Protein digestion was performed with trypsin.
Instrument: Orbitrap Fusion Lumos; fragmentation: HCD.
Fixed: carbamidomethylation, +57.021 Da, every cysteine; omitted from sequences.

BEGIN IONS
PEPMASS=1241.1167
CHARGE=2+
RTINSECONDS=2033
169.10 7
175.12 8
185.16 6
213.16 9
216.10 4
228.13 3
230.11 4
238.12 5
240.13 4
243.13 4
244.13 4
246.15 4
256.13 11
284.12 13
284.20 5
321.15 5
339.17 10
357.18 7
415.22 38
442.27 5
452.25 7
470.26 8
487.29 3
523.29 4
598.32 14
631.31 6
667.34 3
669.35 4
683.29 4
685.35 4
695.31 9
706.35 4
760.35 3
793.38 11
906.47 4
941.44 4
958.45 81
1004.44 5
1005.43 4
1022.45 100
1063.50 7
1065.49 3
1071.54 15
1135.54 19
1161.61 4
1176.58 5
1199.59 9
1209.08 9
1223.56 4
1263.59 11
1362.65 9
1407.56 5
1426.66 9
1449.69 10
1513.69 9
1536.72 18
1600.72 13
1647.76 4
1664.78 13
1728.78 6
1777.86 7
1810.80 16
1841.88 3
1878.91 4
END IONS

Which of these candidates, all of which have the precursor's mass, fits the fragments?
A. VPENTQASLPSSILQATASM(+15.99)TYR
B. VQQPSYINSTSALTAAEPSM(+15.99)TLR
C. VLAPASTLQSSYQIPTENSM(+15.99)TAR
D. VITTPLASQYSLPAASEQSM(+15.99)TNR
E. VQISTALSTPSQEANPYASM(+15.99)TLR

C, i.e. VLAPASTLQSSYQIPTENSM(+15.99)TAR.

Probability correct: 0.99
Assignments:
m/z 175.12: y1
m/z 246.15: y2
m/z 695.31: y6
m/z 1022.45: y9
m/z 1135.54: y10
m/z 1263.59: y11
m/z 1426.66: y12
m/z 1513.69: y13
m/z 1600.72: y14
m/z 1728.78: y15
m/z 1841.88: y16
m/z 213.16: b2
m/z 284.20: b3
m/z 631.31: y6-CH4SO
m/z 760.35: y7-CH4SO
m/z 958.45: y9-CH4SO
m/z 1004.44: y9-H2O
m/z 1005.43: y9-NH3
m/z 1071.54: y10-CH4SO
m/z 1199.59: y11-CH4SO
m/z 1362.65: y12-CH4SO
m/z 1449.69: y13-CH4SO
m/z 1536.72: y14-CH4SO
m/z 1664.78: y15-CH4SO
m/z 1777.86: y16-CH4SO
m/z 1878.91: y17-CH4SO
m/z 185.16: a2
m/z 238.12: int(PAS-H2O)
m/z 240.13: int(APA)
m/z 256.13: int(PAS)
m/z 357.18: int(PAST)
m/z 470.26: int(PASTL)
m/z 598.32: int(PASTLQ)